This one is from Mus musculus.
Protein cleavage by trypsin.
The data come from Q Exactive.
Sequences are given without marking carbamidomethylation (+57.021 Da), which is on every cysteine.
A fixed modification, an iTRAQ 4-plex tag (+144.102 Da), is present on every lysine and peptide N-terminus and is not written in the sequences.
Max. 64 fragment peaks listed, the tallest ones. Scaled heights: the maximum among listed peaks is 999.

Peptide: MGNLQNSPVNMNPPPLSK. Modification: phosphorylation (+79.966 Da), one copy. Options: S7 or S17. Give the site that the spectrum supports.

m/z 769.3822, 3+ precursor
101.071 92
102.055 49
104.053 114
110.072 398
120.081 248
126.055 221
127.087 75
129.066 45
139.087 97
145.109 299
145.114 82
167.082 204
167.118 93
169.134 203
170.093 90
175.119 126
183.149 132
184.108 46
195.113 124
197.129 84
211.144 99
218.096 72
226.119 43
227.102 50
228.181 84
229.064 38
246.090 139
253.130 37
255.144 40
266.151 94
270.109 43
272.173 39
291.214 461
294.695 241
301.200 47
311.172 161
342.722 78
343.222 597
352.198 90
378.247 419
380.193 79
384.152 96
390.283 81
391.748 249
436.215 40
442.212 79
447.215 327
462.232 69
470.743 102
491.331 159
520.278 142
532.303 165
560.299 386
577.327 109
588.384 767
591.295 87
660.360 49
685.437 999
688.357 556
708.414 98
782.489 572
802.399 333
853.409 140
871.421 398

Localization to S7 is in line with y5++ at 343.222, y4 at 588.384 and y5 at 685.437; localization to S17 is not. The peptide is MGNLQNS(+79.97)PVNMNPPPLSK, with the modification on S7.

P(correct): 99%
Assigned peaks: y1 = 291.214; y2 = 378.247; y3 = 491.331; y4 = 588.384; y4++ = 294.695; y5 = 685.437; y5++ = 343.222; y6 = 782.489; y6++ = 391.748; b3 = 447.215; b4 = 560.299; b5 = 688.357; b6 = 802.399; b7-H3PO4 = 871.421; a4 = 532.303; a5 = 660.360; int. PP-CO = 167.118; int. PV-CO = 169.134; int. PL-CO = 183.149; int. PP = 195.113; int. PV = 197.129; int. PL = 211.144; int. NM-CO = 218.096; int. NM = 246.090; int. PVN = 311.172; int. PVNM = 442.212; imm(Q) = 101.071; imm(M) = 104.053; tag ion = 145.109